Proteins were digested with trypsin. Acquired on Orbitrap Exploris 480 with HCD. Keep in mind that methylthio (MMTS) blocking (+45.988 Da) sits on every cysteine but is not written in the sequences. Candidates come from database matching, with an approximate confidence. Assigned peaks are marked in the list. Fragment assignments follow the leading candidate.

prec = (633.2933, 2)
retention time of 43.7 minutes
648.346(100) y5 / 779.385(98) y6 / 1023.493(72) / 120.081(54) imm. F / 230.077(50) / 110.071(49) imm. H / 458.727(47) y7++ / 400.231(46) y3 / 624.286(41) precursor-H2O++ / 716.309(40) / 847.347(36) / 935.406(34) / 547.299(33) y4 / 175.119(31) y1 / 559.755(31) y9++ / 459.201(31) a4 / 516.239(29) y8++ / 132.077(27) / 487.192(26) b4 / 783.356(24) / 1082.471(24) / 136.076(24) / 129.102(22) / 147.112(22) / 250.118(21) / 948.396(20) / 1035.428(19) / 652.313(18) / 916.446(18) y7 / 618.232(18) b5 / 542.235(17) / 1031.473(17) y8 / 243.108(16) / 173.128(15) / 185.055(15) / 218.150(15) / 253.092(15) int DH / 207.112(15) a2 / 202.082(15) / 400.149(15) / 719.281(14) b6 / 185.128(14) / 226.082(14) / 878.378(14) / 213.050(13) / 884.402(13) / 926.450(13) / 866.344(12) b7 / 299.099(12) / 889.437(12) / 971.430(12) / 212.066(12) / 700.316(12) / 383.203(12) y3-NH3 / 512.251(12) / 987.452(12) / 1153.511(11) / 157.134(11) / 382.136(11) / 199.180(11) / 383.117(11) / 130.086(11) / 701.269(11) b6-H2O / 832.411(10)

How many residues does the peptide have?
10 residues long.

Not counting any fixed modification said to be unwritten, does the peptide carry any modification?
None to report.

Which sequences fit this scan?
  FSDHMTFPQR - 99%
Looks chimeric with: DNSTMGYM(ox)MAK (2+, m/z 632.76): 147.112 = y1, 218.150 = y2, 230.077 = b2, 716.309 = y6, 847.347 = y7, 948.396 = y8, 1035.428 = y9